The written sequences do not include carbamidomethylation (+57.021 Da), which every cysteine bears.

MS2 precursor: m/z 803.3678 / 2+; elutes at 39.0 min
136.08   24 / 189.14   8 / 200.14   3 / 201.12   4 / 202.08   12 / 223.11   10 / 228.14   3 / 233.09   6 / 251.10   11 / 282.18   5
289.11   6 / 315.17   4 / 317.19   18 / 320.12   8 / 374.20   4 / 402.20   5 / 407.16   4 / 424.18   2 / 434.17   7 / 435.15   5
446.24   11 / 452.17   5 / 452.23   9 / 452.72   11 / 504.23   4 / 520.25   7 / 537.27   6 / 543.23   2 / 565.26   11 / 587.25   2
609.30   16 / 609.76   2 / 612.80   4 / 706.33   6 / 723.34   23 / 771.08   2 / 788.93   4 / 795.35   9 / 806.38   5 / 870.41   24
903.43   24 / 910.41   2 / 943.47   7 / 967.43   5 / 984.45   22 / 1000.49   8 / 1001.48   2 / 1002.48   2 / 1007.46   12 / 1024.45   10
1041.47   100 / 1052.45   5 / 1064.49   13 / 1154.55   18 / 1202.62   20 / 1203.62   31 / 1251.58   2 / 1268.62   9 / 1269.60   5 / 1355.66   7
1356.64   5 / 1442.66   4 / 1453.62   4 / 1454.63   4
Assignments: 189.14 is y1, 317.19 is y2, 446.24 is y3, 609.30 is y4, 723.34 is y5, 870.41 is y6, 984.45 is y7, 1041.47 is y8, 1154.55 is y9, 1442.66 is y12, 251.10 is b2, 452.17 is b4, 565.26 is b5, 967.43 is y7-NH3, 1024.45 is y8-NH3, 1251.58 is y10-NH3, 233.09 is b2-H2O, 320.12 is b3-H2O, 434.17 is b4-H2O, 435.15 is b4-NH3, 223.11 is a2, 424.18 is a4, 537.27 is a5, 200.14 is internal NL-CO, 202.08 is internal SN, 228.14 is internal NL, 289.11 is internal SSN, 315.17 is internal SNL, 402.20 is internal SSNL, 407.16 is internal NYE, 136.08 is Imm-Y
Putative IDs: {"YSSNLGNFNYEQR(me)": 0.99}
Elemental formula: C70H100N20O24
Precursor mass error: -0.6 ppm
Cleavages seen: 11 of 12
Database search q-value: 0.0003
From protein: Apoptosis inhibitor 5 (API5, Q9BZZ5)
Protein positions: 488-500
Taxon: Homo sapiens
Precursor neutral mass: 1604.721 Da

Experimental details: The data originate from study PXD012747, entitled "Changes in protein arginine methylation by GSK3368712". Taxon: Homo sapiens. The proteins were cleaved with trypsin. Fragmentation technique: HCD.